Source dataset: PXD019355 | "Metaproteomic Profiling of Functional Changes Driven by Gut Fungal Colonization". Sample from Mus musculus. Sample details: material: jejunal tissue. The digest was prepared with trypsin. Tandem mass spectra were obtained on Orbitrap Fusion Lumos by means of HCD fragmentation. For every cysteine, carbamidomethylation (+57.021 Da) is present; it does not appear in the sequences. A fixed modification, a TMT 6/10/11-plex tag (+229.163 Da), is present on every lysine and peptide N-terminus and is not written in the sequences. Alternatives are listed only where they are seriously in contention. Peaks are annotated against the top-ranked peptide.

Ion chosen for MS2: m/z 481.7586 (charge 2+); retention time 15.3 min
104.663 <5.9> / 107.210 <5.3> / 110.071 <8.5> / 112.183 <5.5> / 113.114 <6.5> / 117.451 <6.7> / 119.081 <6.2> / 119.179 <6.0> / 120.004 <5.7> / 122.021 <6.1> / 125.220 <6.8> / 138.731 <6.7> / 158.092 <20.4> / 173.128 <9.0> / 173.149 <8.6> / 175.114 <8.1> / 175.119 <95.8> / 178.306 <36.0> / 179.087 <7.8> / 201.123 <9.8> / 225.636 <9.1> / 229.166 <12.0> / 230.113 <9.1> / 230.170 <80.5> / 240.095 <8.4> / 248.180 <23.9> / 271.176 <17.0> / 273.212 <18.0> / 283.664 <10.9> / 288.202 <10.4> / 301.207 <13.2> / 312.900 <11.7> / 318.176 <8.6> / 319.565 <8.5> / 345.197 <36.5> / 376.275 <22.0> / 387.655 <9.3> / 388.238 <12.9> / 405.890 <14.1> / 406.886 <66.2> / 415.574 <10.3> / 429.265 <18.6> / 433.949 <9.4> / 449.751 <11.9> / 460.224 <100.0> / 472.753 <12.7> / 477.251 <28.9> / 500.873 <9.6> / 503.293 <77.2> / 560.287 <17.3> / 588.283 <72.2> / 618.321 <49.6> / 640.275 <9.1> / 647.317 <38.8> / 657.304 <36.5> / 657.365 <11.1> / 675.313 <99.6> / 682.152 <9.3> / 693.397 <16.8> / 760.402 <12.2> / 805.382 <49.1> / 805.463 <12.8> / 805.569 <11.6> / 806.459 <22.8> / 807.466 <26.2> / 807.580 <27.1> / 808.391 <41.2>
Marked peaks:
175.119	y1 +R
288.202	y2 +L
503.293	y5 +GAS
618.321	y6 +D
345.197	b1 +D
460.224	b2 +D
588.283	b4 +GA
675.313	b5 +S
158.092	y1-NH3
271.176	y2-NH3
657.304	b5-H2O
560.287	a4
647.317	a5
472.753	parent-H2O^2
173.128	SL-CO internal
201.123	SL internal
230.170	tag ion
Proposed sequence: DDGASLR
Probability: 90%
Elemental formula: C36[13C]4H68N11[15N]O15
Error: -0.5 ppm
Share of listed intensity explained: 52%
Backbone bonds with an ion: 5 of 6
Protein: Fidgetin-like protein 2 (Fignl2, J3QK54)
Organism: Mus musculus
Residues the ladder does not order: G3-A4